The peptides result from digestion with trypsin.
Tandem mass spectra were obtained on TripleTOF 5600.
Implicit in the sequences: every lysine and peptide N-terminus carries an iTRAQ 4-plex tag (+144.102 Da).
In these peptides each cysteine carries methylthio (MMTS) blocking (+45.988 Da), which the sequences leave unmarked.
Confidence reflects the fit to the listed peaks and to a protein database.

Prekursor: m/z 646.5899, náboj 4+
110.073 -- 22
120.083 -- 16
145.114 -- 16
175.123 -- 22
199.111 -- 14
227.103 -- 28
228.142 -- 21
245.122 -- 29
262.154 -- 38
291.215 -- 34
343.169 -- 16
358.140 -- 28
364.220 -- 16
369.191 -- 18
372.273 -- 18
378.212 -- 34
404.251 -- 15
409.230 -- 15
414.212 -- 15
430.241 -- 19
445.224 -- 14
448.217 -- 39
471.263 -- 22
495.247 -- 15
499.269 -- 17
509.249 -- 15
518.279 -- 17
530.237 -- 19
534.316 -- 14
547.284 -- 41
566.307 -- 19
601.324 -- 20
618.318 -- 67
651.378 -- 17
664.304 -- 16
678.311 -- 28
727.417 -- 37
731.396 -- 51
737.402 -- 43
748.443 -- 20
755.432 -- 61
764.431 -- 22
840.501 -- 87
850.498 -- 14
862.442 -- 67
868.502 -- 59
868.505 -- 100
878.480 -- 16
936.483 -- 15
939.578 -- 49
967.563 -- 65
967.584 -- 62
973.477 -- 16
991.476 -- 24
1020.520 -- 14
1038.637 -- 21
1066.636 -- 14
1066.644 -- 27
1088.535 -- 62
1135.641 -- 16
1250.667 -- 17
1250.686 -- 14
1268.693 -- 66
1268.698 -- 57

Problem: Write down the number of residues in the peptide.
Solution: Number of residues: 23.

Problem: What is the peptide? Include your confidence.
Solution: VRPNGSIVVSDINPEMLAVGESR (99%)

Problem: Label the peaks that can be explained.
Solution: 227.103 internal-PE | 245.122 y2-NH3 | 262.154 y2 | 358.140 internal-PEM | 378.212 b6++ | 448.217 y4 | 547.284 y5 | 618.318 y6 | 651.378 b5-NH3 | 731.396 y7 | 755.432 b6 | 850.498 b7-H2O | 862.442 y8 | 868.505 b7 | 939.578 a8 | 967.584 b8 | 973.477 y9-H2O | 991.476 y9 | 1066.644 b9 | 1088.535 y10 | 1250.686 b11-H2O | 1268.698 b11

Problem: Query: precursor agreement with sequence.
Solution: The calculated value is m/z 646.5975, and the resulting error is -11.7 ppm.

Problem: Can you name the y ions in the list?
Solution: y2, y4, y5, y6, y7, y8, y9 and y10.

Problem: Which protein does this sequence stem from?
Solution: Ubiquinone/menaquinone biosynthesis C-methyltransferase UbiE (ubiE, A0A2W1KLH6), residues 94 to 116.